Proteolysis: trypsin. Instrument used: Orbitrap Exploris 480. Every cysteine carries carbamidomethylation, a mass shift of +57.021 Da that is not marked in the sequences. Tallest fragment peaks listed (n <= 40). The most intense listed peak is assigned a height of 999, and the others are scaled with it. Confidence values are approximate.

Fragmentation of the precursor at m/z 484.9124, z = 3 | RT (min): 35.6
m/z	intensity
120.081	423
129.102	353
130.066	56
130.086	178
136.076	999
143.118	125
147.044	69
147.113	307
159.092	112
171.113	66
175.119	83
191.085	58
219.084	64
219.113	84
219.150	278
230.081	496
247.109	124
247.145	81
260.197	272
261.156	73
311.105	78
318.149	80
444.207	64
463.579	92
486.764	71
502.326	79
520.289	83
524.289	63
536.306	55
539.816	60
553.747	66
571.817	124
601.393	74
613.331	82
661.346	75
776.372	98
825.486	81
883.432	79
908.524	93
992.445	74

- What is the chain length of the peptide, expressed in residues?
  Residue count: 12.

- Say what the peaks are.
  y1-H2O 129.102, y1-NH3 130.086, Y immonium 136.076, y1 147.113, b2-CH4SO 247.109, y2 260.197, b2 311.105, M[Oxidation]AV internal 318.149, precursor-CH4SO(3+) 463.579, y8(2+) 486.764, y4 502.326, y9(2+) 536.306, y10-CH4SO(2+) 539.816, y10(2+) 571.817, y5 601.393, y7 825.486, y8-CH4SO 908.524

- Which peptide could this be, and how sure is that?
  YM[Oxidation]AVM[Oxidation]SHVIELK 99%

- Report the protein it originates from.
  Serpin peptidase inhibitor, clade G (C1 inhibitor), member 1 (serping1, A0A8C4IUI1), residues 429 to 440.

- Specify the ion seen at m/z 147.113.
  Assignment for m/z 147.113: y1, i.e. the last residue (K), charge 1+.

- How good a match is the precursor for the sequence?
  The mass error is +0.1 ppm, as the calculated m/z is 484.9124.

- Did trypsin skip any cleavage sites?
  No.